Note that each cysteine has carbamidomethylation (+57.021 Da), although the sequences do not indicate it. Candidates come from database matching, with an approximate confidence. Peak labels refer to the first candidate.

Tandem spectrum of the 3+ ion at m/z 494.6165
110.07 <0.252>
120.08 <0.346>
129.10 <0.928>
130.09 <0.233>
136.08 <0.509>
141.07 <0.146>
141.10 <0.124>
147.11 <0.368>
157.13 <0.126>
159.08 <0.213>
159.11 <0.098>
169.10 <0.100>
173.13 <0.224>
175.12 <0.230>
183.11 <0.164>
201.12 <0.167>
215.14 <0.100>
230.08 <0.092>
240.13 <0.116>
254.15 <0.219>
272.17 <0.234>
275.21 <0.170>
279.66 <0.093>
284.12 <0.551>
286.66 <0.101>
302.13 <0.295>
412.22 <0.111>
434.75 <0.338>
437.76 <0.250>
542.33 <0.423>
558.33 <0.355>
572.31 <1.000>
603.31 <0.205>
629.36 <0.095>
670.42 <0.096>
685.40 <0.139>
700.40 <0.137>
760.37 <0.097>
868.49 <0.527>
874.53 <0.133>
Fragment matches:
147.11 y1 +K
275.21 y2 +K
558.33 y5 +PAD
279.66 y5^2
629.36 y6 +A
700.40 y7 +A
868.49 y9 +PA
434.75 y9^2
201.12 b2 +LS
129.10 y1-H2O
130.09 y1-NH3
183.11 b2-H2O
254.15 b3-H2O
173.13 a2
240.13 int APA
284.12 int PAD
412.22 int PADK
Possible identities:
1. LSALTGAPAAAPADKK [0.90]
PTMs: none
Theoretical neutral mass: 1480.8249 Da
Precursor error: +1.8 ppm

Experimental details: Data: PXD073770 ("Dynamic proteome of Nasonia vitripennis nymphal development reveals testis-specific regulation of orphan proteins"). Taxonomy: Nasonia vitripennis. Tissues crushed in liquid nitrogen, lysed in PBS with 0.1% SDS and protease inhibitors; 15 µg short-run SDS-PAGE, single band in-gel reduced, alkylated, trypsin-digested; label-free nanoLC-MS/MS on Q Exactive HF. Proteins were subjected to digestion with trypsin. Mass spectrometer used: Q Exactive HF.